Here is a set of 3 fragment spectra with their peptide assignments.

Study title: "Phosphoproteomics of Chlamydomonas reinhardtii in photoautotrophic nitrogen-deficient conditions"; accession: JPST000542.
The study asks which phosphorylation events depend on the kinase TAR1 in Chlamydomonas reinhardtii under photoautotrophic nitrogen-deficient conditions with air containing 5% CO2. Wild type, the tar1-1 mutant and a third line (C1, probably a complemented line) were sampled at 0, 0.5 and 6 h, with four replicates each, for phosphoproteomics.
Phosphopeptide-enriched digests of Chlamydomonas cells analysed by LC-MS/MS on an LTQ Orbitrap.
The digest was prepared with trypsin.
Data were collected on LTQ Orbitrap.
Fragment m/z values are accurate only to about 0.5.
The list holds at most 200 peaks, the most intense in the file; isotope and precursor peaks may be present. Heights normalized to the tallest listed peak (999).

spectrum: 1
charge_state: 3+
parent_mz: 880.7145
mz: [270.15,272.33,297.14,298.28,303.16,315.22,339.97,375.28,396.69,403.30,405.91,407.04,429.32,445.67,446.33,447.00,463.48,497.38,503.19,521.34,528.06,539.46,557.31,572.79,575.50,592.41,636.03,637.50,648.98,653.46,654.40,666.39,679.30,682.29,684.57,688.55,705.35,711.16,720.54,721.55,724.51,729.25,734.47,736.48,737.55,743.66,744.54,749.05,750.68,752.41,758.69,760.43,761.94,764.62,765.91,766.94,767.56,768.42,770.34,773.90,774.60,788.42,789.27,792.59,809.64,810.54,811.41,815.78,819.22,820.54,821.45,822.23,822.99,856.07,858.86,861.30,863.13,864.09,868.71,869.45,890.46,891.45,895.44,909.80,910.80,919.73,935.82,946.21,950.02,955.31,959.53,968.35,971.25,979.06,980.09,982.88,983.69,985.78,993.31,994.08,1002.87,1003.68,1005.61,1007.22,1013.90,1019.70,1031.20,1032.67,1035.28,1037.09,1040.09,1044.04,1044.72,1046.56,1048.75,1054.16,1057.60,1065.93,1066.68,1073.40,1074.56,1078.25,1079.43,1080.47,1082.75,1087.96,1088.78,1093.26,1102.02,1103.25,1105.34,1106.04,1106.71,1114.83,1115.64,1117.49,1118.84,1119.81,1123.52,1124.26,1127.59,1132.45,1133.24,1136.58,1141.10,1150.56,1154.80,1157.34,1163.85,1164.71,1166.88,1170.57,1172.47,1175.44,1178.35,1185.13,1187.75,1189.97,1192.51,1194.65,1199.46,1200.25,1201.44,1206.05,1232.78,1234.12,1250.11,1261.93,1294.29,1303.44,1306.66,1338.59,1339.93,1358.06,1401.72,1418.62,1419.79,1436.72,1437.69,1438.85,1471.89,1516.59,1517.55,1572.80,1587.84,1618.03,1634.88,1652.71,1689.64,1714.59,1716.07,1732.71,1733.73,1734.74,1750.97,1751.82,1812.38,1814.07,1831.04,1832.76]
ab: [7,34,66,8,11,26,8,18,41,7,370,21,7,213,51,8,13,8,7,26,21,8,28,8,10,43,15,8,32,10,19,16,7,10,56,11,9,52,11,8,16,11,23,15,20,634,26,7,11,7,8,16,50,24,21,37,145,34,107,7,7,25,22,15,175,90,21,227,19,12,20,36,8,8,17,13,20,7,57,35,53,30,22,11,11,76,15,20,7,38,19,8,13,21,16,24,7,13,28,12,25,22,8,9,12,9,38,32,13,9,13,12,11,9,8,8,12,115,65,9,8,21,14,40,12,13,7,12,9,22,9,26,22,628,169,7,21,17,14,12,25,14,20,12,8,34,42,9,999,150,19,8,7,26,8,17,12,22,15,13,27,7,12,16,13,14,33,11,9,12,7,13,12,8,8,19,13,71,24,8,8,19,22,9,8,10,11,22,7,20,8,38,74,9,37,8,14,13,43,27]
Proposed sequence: AATAPS(+79.97)GS(+79.97)ENGAVAIEEDPRPTSPR (high); else AATAPS(+79.97)GSENGAVAIEEDPRPTS(+79.97)PR (very low)
These differ only in where the modification sits.
Mass error: -1.9 ppm | Explained intensity: 47% | Bonds covered: 11 of 24
Annotation (first sequence):
272.33 → y2
297.14 → b4-H2O
315.22 → b4
405.91 → y7^2
557.31 → y5
592.41 → y10^2
648.98 → y11^2
684.57 → y12^2
743.66 → y20^3 or y21-H3PO4^3
770.34 → y21-H2O^3 or y21-NH3^3
809.64 → b17-H3PO4^2
919.73 → y17^2
993.31 → b20-H3PO4^2
1002.87 → y18^2
1065.93 → y20-H3PO4^2
1103.25 → b11
1114.83 → y20^2
1163.85 → y21^2
1175.44 → b13-H3PO4
1732.71 → b18-H3PO4

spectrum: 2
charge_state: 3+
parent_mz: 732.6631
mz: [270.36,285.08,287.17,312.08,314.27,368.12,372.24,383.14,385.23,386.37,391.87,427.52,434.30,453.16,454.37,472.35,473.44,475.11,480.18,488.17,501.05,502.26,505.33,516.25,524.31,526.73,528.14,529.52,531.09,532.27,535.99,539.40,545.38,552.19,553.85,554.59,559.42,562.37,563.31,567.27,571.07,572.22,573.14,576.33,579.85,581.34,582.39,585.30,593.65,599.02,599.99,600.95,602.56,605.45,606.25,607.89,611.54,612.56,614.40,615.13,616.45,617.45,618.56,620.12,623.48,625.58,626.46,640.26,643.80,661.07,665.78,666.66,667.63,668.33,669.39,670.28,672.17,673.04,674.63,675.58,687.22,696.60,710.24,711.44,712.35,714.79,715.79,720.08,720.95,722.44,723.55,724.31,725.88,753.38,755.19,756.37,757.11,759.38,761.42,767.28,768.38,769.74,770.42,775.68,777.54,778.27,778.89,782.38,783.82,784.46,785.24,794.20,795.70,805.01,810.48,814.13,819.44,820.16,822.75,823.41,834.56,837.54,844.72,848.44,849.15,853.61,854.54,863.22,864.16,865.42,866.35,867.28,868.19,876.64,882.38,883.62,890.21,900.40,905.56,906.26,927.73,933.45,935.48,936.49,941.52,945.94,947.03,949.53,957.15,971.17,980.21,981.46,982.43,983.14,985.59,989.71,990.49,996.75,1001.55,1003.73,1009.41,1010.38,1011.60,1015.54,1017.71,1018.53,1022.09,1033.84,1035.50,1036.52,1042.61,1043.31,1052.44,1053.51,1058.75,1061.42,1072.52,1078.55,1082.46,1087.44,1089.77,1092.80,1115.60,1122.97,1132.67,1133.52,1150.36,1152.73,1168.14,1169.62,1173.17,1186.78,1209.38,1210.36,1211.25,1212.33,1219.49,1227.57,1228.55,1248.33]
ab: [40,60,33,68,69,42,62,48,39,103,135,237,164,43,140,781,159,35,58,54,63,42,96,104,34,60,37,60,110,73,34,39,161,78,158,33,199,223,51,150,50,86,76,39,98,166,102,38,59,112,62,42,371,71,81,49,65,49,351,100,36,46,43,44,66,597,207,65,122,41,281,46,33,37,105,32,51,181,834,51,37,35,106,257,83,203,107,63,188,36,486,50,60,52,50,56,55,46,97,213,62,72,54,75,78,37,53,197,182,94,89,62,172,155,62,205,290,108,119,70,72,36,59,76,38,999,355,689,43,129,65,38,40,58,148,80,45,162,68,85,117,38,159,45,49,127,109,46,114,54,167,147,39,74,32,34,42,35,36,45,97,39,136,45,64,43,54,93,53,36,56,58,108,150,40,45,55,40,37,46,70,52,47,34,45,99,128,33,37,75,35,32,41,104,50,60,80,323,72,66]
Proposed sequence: RGEEPAAAASS(+79.97)PSGAM(+15.99)ASPSLR (high); else RGEEPAAAAS(+79.97)SPSGAM(+15.99)ASPSLR (very low)
These differ only in where the modification sits.
Mass error: -0.2 ppm | Explained intensity: 33% | Bonds covered: 11 of 21
Annotation (first sequence):
391.87 → b8^2
427.52 → b9^2
454.37 → y4-H2O or b4-H2O
472.35 → y4
473.44 → y4 iso1
505.33 → b11-H3PO4^2
545.38 → y11^2 or b11-H2O^2
553.85 → b12-H3PO4^2
559.42 → y5
579.85 → y12-H3PO4^2
602.56 → b12^2
674.63 → b14^2
711.44 → b7
712.35 → b7 iso1
777.54 → y7
782.38 → b8
783.82 → b16^2
814.13 → b18-H3PO4^2 or y18-H3PO4^2
819.44 → b17^2
853.61 → b9
854.54 → b9 iso1
863.22 → y18^2 or b18^2
905.56 → y9
906.26 → b20-H3PO4^2
927.73 → y19^2
1011.60 → b21^2 or y21-H2O^2

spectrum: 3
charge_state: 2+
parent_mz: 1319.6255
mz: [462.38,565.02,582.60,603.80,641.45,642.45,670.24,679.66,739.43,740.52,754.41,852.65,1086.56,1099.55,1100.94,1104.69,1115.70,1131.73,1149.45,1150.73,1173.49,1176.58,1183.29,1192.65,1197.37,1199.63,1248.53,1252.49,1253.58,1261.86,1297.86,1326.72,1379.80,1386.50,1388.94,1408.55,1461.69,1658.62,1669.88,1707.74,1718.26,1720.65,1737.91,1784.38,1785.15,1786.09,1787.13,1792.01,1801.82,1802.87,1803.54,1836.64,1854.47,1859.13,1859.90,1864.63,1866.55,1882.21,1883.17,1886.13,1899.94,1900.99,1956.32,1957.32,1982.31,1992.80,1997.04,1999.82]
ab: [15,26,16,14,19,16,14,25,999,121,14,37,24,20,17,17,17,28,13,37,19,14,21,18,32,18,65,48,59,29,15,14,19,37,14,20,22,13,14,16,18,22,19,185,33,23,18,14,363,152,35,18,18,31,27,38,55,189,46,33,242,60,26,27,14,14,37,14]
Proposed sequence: GGINVLEAS(+79.97)M(+15.99)DQLNM(+15.99)TLPPWAIR (high); else GGINVLEASM(+15.99)DQLNM(+15.99)T(+79.97)LPPWAIR (very low)
These differ only in where the modification sits.
Mass error: +1.2 ppm | Explained intensity: 54% | Bonds covered: 4 of 22
Annotation (first sequence):
739.43 → y6
740.52 → y6 iso1
852.65 → y7
1099.55 → y18^2
1326.72 → b13-H3PO4
1801.82 → b17-H3PO4
1802.87 → b17-H3PO4 iso1
1899.94 → b17
1900.99 → b17 iso1
1997.04 → b18